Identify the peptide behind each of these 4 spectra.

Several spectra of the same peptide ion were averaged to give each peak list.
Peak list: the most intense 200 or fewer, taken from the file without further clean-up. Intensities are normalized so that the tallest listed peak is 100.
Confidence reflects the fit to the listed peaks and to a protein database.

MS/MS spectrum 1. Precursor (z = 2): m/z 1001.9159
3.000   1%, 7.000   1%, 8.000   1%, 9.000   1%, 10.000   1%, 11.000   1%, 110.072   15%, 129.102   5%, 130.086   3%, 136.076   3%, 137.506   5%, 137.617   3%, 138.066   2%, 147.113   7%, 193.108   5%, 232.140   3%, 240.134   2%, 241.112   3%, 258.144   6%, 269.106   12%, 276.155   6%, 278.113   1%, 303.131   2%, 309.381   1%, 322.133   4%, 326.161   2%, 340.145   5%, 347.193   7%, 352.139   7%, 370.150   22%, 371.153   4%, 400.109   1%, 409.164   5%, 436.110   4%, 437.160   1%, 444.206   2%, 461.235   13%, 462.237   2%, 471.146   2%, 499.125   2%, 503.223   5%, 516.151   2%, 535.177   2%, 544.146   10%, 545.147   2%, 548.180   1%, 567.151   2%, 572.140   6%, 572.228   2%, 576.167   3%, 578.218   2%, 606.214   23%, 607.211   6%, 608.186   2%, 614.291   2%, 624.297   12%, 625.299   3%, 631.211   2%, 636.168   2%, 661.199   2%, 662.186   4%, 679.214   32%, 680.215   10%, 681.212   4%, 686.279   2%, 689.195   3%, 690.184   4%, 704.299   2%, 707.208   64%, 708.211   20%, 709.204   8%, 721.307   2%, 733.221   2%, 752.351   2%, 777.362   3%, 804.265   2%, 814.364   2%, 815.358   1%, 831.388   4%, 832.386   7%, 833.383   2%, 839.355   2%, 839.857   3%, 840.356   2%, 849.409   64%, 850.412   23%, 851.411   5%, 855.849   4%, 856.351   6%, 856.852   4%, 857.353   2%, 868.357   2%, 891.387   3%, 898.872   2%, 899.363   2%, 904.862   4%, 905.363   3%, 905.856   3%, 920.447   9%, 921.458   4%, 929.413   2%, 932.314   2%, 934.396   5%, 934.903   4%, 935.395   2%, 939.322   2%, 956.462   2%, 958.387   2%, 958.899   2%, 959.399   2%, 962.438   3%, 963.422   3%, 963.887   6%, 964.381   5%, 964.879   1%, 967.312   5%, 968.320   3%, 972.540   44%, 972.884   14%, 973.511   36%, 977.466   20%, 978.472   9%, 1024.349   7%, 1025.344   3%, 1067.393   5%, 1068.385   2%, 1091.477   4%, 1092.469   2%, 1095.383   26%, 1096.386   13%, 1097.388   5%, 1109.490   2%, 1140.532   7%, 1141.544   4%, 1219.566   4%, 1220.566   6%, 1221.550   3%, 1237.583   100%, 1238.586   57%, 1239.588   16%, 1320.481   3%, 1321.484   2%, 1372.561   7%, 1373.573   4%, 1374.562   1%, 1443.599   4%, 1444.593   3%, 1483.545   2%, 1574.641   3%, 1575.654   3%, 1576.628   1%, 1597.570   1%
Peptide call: YC(cam)HMACPYGAPQYNAEK (high, 99%)
Mods: carbamidomethylation on C2 | Theoretical neutral mass: 2001.8172 Da | Stretches of unproven order: Y1-C6
Interpreted peaks: 1237.58 = y11; 849.41 = y7; 1238.59 = y11 isotope; 850.41 = y7 isotope; 977.47 = y9; 1239.59 = y11 2nd isotope; 110.07 = imm H; 461.24 = y4; 624.30 = y5; 920.45 = y8; 978.47 = y9 isotope; 347.19 = y3; 1140.53 = y10; 832.39 = y7-NH3; 147.11 = y1; 276.16 = y2; 1220.57 = y11-NH3; 258.14 = y2-H2O; 129.10 = y1-H2O; 340.15 = int(HMA); 503.22 = int(PQYN); 851.41 = y7 2nd isotope; 921.46 = y8 isotope; 1141.54 = y10 isotope; 1219.57 = y11-H2O; 1221.55 = y11-NH3 isotope; 136.08 = imm Y; 625.30 = y5 isotope; 130.09 = y1-NH3; 833.38 = y7-NH3 isotope; 614.29 = int(PYGAPQ); 462.24 = y4 isotope; 752.35 = y6; 444.21 = y4-NH3

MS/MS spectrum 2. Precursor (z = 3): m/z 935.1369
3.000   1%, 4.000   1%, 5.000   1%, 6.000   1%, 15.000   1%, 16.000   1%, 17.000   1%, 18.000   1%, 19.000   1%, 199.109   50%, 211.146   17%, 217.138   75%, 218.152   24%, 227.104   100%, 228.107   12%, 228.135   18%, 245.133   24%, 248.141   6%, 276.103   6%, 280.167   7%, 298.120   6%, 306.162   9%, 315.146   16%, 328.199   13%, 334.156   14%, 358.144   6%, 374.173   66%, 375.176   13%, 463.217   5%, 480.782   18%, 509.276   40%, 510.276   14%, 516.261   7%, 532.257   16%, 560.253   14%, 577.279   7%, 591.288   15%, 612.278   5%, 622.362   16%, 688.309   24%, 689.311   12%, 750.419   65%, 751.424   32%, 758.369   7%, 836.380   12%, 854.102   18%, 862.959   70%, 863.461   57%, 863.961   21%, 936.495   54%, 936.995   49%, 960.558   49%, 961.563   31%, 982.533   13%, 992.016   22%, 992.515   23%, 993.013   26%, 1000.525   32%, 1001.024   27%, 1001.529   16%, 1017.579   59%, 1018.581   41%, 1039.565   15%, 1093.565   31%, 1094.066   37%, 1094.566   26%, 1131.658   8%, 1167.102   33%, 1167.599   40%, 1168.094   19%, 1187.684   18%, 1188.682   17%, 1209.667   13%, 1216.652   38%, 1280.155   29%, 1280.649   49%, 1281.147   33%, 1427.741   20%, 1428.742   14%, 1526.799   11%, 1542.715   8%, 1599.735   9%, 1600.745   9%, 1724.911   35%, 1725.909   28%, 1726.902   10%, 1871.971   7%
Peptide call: LMPEFWQFPTVSMGLGPIGAIYQAK + a sodium ion in place of a proton (+21.982 Da) (site open) (fairly high, 90%)
Interpreted peaks: 217.14 = a2; 862.96 = y17 2+; 374.17 = int(PEF); 863.46 = y17 2+ isotope; 1280.65 = y23 2+ isotope; 1167.60 = y21 2+ isotope; 1094.07 = y20 2+ isotope; 1724.91 = y17; 1281.15 = y23 2+ 2nd isotope; 1167.10 = y21 2+; 1000.53 = y19 2+; 1093.57 = y20 2+; 1280.16 = y23 2+; 1725.91 = y17 isotope; 1001.02 = y19 2+ isotope; 1094.57 = y20 2+ 2nd isotope; 993.01 = y19-NH3 2+ 2nd isotope; 245.13 = b2; 688.31 = int(PEFWQ); 992.52 = y19-NH3 2+ isotope; 992.02 = y19-NH3 2+; 863.96 = y17 2+ 2nd isotope; 1427.74 = y14; 1168.09 = y21 2+ 2nd isotope; 228.14 = int(GLG); 1001.53 = y19 2+ 2nd isotope; 1039.57 = y10; 1428.74 = y14 isotope; 560.25 = int(PEFW); 982.53 = y9; 1209.67 = y12; 375.18 = int(VSMG); 689.31 = int(PEFWQ) isotope; 1526.80 = y15; 1726.90 = y17 2nd isotope; 1871.97 = y18; 276.10 = int(SMG); 358.14 = int(MPE)

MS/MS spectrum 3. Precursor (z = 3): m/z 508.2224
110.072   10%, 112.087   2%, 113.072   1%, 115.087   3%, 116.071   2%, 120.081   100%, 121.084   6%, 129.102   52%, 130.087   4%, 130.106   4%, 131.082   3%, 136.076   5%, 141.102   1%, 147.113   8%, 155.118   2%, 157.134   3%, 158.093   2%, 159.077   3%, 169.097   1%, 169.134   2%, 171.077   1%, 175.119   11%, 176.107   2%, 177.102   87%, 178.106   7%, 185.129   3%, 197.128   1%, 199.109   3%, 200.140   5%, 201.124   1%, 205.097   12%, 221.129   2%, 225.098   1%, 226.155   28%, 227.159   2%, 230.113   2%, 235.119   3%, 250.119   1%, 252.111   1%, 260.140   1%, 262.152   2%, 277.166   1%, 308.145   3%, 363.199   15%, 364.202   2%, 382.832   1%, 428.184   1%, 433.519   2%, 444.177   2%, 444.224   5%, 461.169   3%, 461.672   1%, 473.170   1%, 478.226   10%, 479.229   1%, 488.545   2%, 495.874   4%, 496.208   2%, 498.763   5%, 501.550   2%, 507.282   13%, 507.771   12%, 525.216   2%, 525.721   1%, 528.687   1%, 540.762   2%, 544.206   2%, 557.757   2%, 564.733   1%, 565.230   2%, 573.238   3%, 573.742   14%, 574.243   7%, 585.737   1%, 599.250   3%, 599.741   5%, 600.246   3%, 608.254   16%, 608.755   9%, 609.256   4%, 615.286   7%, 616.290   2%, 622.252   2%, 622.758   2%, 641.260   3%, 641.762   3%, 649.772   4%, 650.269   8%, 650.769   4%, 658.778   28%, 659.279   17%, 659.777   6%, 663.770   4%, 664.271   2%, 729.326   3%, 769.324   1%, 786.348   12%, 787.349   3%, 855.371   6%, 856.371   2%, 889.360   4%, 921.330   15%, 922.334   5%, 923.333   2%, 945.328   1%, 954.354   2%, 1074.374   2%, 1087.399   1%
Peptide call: GFTCPKCGNHDTSR (high, 99%)
Mods: none | Theoretical neutral mass: 1521.6453 Da | Stretches of unproven order: G1-F2, T3-C4, P5-K6
Interpreted peaks: 120.08 = imm F; 177.10 = a2; 226.16 = int(PK); 363.20 = y3; 205.10 = b2; 786.35 = y7; 175.12 = y1; 110.07 = imm H; 478.23 = y4; 178.11 = a2 isotope; 615.29 = y5; 121.08 = imm F isotope; 889.36 = y8; 787.35 = y7 isotope; 729.33 = y6; 308.15 = y5 2+; 262.15 = y2; 227.16 = int(PK) isotope; 622.25 = b12-H2O 2+; 158.09 = y1-NH3; 622.76 = b12-H2O 2+ isotope; 616.29 = y5 isotope; 557.76 = y10 2+; 364.20 = y3 isotope; 112.09 = imm R-NH3; 479.23 = y4 isotope; 769.32 = y7-NH3; 252.11 = int(NH)

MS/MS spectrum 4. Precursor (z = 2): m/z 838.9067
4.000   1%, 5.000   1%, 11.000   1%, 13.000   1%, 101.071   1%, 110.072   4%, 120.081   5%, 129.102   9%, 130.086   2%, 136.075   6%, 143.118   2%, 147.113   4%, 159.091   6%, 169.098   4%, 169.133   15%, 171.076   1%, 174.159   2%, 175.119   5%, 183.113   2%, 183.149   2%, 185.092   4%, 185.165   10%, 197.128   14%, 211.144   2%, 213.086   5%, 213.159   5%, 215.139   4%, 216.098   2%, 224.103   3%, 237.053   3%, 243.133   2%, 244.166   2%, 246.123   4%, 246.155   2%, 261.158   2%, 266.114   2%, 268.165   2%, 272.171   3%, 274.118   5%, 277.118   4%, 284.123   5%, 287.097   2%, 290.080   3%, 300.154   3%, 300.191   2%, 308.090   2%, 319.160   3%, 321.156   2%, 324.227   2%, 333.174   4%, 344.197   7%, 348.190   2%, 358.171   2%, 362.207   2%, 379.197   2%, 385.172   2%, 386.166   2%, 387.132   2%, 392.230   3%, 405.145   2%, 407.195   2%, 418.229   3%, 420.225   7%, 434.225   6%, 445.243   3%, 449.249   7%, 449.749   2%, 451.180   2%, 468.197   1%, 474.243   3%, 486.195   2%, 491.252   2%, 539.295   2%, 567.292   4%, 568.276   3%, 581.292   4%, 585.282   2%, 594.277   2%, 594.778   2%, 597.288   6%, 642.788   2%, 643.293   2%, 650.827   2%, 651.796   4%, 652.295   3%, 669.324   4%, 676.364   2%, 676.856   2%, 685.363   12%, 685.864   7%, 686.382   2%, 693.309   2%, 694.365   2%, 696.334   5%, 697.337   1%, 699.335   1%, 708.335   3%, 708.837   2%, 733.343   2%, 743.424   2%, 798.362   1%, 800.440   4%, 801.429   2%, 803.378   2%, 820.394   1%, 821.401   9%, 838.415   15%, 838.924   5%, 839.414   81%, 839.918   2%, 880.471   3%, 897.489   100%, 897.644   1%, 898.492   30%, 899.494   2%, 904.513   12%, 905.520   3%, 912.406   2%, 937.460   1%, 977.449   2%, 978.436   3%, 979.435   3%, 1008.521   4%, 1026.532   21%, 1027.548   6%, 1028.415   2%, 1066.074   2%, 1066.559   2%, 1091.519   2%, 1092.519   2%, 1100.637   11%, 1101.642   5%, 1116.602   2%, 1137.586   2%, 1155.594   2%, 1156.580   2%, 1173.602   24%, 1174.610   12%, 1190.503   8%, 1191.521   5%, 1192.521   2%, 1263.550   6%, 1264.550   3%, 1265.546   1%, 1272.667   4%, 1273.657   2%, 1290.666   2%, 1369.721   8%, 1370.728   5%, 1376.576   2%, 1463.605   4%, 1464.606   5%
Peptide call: C(diox)TAPVFEPGGGGINVAR (high, 99%)
Mods: dioxidation on C1 | Theoretical neutral mass: 1675.7988 Da | Stretches of unproven order: C1-T2, G10-V15
Interpreted peaks: 897.49 = y10; 898.49 = y10 isotope; 1173.60 = y12; 1026.53 = y11; 685.36 = y14 2+; 1174.61 = y12 isotope; 1369.72 = y14; 344.20 = int(PVF); 685.86 = y14 2+ isotope; 449.25 = y10 2+; 1027.55 = y11 isotope; 1370.73 = y14 isotope; 175.12 = y1; 284.12 = int(EPG); 120.08 = imm F; 800.44 = y9; 1008.52 = y11-H2O; 1272.67 = y13; 290.08 = b3-H2O; 880.47 = y10-NH3; 237.05 = b2; 246.16 = y2; 486.20 = b5-H2O; 449.75 = y10 2+ isotope; 743.42 = y8; 1155.59 = y12-H2O; 676.36 = y14-H2O 2+; 899.49 = y10 2nd isotope; 268.17 = int(APV); 308.09 = b3; 266.11 = int(EPG-H2O); 387.13 = b4-H2O; 1273.66 = y13 isotope; 405.15 = b4; 676.86 = y14-NH3 2+; 1156.58 = y12-NH3

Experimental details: Derived from Escherichia coli. For these spectra the fragmentation method was HCD.